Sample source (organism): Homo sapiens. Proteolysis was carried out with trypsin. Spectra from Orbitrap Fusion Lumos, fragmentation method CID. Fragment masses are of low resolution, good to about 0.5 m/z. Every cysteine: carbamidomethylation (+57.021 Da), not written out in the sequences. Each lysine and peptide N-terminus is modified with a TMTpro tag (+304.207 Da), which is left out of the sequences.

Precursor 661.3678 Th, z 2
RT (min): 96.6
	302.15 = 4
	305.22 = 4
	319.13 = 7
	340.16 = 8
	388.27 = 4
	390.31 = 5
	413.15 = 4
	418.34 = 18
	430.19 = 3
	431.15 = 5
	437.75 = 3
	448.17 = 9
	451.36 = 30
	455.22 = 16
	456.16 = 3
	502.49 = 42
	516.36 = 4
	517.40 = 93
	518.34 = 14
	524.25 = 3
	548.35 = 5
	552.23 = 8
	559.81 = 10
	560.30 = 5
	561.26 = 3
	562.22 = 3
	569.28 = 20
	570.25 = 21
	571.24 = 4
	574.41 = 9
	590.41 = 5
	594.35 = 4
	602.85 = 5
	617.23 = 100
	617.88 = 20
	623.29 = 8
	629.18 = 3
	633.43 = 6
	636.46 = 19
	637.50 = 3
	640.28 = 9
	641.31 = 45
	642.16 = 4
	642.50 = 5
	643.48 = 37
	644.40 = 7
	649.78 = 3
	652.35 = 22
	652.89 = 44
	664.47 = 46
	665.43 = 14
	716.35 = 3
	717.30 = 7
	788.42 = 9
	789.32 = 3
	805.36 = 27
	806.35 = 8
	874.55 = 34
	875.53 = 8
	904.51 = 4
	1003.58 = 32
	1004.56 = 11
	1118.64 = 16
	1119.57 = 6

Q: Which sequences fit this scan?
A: {"LVFPLEDNA": "almost certain, 99%"}

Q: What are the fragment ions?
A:
m/z 319.13: y(3)
m/z 448.17: y(4)
m/z 805.36: y(7)
m/z 904.51: y(8)
m/z 418.34: b(1)
m/z 517.40: b(2)
m/z 664.47: b(3)
m/z 874.55: b(5)
m/z 1003.58: b(6)
m/z 1118.64: b(7)
m/z 302.15: y(3)-NH3
m/z 430.19: y(4)-H2O
m/z 431.15: y(4)-NH3
m/z 640.28: y(6)-H2O
m/z 641.31: y(6)-NH3
m/z 788.42: y(7)-NH3
m/z 390.31: a(1)
m/z 636.46: a(3)
m/z 652.35: precursor-H2O^2
m/z 518.34: b(2)+i
m/z 642.16: y(6)-NH3+i
m/z 665.43: b(3)+i
m/z 789.32: y(7)-NH3+i
m/z 806.35: y(7)+i
m/z 875.53: b(5)+i
m/z 1004.56: b(6)+i
m/z 1119.57: b(7)+i

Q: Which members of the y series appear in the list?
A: y3, y4, y7 and y8.

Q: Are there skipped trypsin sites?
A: Missed sites: 0.